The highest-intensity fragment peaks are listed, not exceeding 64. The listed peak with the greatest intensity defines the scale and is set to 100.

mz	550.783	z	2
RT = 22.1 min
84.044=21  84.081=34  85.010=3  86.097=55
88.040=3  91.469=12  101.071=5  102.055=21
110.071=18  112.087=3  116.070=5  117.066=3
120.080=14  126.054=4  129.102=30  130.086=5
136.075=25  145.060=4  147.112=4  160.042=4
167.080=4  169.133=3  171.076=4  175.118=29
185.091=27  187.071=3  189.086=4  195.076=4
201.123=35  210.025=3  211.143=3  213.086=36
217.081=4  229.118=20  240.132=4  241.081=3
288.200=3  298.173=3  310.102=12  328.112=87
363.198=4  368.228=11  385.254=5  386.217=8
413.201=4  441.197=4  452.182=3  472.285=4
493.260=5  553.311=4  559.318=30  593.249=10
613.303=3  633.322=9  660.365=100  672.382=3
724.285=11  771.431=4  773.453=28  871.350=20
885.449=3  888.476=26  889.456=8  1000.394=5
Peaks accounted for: 175.118 -> y1, 288.200 -> y2, 385.254 -> y3, 472.285 -> y4, 559.318 -> y5, 660.365 -> y6, 773.453 -> y7, 888.476 -> y8, 213.086 -> b2, 328.112 -> b3, 441.197 -> b4, 368.228 -> y3-NH3, 195.076 -> b2-H2O, 310.102 -> b3-H2O, 88.040 -> a1, 185.091 -> a2, 413.201 -> a4, 171.076 -> int. TS-H2O, 189.086 -> int. TS, 201.123 -> int. DI-CO, 211.143 -> int. PI, 229.118 -> int. DI, 298.173 -> int. SPI, 86.097 -> immonium L/I, 112.087 -> immonium R-NH3
Peptide: DPDITSSPIR [99%]
Modified residues: none
Explained intensity: 62%
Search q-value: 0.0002
Protein's organism: Homo sapiens
Neutral mass: 1099.551 Da

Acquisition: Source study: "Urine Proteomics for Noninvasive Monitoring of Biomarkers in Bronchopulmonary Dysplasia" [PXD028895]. Sampled organism(s): Homo sapiens. Enzyme: trypsin. Mass spectrometer: Q Exactive. Fragmentation method: HCD.